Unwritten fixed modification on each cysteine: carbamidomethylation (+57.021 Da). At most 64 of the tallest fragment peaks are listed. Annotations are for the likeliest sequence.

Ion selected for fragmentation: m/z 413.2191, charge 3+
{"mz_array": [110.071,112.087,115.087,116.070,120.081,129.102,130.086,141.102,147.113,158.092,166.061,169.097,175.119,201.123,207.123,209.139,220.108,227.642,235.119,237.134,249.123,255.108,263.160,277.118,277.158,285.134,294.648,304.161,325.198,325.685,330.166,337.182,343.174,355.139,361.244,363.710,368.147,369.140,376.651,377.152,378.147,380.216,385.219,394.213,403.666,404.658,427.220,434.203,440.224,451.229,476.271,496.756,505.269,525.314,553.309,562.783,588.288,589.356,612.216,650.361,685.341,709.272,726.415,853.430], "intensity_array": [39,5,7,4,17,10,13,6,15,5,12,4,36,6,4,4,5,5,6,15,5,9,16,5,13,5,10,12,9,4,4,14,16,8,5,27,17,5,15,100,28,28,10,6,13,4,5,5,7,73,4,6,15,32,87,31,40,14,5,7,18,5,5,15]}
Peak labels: 175.119 is y1 +R; 304.161 is y2 +E; 451.229 is y3 +F; 588.288 is y4 +H; 294.648 is y4²⁺; 685.341 is y5 +P; 343.174 is y5²⁺; 853.430 is y7 +PA; 427.220 is y7²⁺; 505.269 is y8²⁺ +R; 337.182 is y8³⁺; 562.783 is y9²⁺ +D; 385.219 is b3 +IDR; 553.309 is b5 +PA; 277.158 is b5²⁺; 650.361 is b6 +P; 325.685 is b6²⁺; 394.213 is b7²⁺ +H; 158.092 is y1-NH3; 434.203 is y3-NH3; 496.756 is y8-NH3²⁺; 201.123 is a2; 525.314 is a5; 141.102 is internal PA-CO; 169.097 is internal PA; 207.123 is internal PH-CO; 235.119 is internal PH; 249.123 is internal FE-CO; 277.118 is internal FE; 285.134 is internal HF; 325.198 is internal RPA; 440.224 is internal DRPA; 110.071 is Imm-H; 112.087 is Imm-R-NH3; 120.081 is Imm-F
ID: IDRPAPHFER - 0.99
PTMs: none
Cleavages seen: 8 of 9
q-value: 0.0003
Peptide ends: one end was not made by the enzyme

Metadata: Source organism: Bos taurus. Conditions of this sample: material: rod outer segment membranes. Proteins were subjected to digestion with trypsin. Recorded with HCD fragmentation (instrument: Orbitrap Exploris 480).